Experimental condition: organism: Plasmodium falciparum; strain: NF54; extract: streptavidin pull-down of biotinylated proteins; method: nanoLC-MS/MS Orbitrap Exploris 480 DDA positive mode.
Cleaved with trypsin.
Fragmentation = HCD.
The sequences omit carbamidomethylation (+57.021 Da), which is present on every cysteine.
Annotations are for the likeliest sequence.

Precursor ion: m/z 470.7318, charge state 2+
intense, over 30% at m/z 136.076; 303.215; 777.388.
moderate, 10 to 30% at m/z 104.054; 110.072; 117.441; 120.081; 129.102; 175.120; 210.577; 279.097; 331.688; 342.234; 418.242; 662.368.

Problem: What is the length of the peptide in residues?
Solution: 7 amino acid residues.

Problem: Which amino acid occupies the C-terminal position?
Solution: R, that is, arginine.

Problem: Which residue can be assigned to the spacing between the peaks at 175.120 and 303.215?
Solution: They sit 128.095 apart, and that matches lysine (K) (residue mass 128.095).

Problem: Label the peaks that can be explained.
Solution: 175.120 y1, 303.215 y2, 418.242 y3, 662.368 y5, 331.688 y5 2+, 777.388 y6, 279.097 b2, 104.054 immonium M, 136.076 immonium Y

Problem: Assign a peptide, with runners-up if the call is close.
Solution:
1. YDMIDKR [0.99]